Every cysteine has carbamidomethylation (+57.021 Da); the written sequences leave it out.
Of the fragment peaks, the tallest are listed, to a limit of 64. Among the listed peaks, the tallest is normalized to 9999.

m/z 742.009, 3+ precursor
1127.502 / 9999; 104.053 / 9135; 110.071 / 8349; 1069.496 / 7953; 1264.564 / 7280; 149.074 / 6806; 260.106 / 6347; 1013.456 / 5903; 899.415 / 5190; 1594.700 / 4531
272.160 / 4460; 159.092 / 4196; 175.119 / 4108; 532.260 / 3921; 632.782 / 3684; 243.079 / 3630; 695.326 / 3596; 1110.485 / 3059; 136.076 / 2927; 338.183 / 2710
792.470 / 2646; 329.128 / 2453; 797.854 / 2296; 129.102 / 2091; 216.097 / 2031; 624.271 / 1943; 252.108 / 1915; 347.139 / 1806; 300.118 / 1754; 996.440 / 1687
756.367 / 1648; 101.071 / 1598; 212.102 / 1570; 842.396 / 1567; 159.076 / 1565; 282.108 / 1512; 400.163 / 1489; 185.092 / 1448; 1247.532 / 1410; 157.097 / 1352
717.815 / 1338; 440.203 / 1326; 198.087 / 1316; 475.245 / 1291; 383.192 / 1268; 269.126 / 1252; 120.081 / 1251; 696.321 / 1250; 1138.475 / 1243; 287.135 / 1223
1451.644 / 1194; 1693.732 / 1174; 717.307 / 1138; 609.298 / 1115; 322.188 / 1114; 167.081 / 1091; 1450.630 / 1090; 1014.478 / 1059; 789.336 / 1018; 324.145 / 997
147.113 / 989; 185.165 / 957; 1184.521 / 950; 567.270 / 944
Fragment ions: y1 +R 175.12, y2 +Y 338.18, y3 +H 475.25, y4 +G 532.26, y5 +Y 695.33, y6 +F 842.40, y7 +G 899.42, y8 +N 1013.46, y9 +N 1127.50, y10 +H 1264.56, y10²⁺ 632.78, y11 +W 1450.63, y13 +GS 1594.70, y13²⁺ 797.85, b2 +MQ 260.11, b3 +S 347.14, y8-NH3 996.44, y9-NH3 1110.49, y10-NH3 1247.53, y10-NH3²⁺ 624.27, y11-NH3²⁺ 717.31, y13-NH3²⁺ 789.34, b2-NH3 243.08, b3-H2O 329.13, b4-H2O 400.16, b8-H2O 756.37, int(VG-CO) 129.10, int(VG) 157.10, int(SA) 159.08, int(QS-H2O) 198.09, int(QS) 216.10, int(HN) 252.11, int(QSA-H2O) 269.13, int(SAL) 272.16, int(QSA) 287.14, int(WH) 324.15, imm(Q) 101.07, imm(M) 104.05, imm(H) 110.07, imm(F) 120.08, imm(Y) 136.08, imm(W) 159.09, y11+i 1451.64
Shortlist:
* MQSALVGSWHNNGFYGHYR (prob. 99%)
Molecular formula: C100H138N30O27S
Calculated monoisotopic mass: 2223.0068 Da
Explained intensity: 77%
Bonds covered: 14 of 18
Order not fixed by the main ion series: M1-Q2, A4-V6, G7-S8

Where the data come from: Recorded for this sample: run type: standard. The fragments were produced by HCD. No biological sample was used; the peptides were synthesised.